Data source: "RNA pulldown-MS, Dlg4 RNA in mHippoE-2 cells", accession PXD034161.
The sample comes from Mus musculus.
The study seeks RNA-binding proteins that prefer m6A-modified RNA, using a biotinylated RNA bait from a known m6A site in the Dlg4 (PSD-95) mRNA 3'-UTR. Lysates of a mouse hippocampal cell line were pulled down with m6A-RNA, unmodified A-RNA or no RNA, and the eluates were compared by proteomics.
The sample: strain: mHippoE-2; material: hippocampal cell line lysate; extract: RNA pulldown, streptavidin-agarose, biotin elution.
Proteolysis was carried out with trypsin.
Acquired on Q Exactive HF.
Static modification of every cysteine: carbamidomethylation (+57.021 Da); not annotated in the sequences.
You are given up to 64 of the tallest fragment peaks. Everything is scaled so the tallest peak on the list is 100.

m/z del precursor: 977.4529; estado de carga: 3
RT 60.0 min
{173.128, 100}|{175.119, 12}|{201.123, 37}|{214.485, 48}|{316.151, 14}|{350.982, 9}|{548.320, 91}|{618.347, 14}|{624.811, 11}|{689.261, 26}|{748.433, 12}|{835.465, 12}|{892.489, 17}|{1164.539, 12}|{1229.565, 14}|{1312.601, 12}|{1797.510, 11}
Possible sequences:
- SLDSAETYSQHAQSLDGTM(+15.99)GSSIPLYR (fairly confident)
Mods: oxidation on M19; Molecular formula: C123H192N34O47S; Calculated monoisotopic mass: 2929.3400 Da; Source protein: Sorbin and SH3 domain-containing protein 2 (Sorbs2, Q3UTJ2); Location: 130-156; Protein's organism: Mus musculus; Precursor neutral mass: 2929.337 Da; Residues the ladder does not order: S1-L2, S4-E6, T7-L15, D16-M19, S22-I23, P24-Y26
Fragment ions:
173.128: a2+
175.119: y1+
201.123: b2+
316.151: b3+
548.320: y4+
748.433: y6+
835.465: y7+
892.489: y8+
1164.539: y21++
1312.601: y12+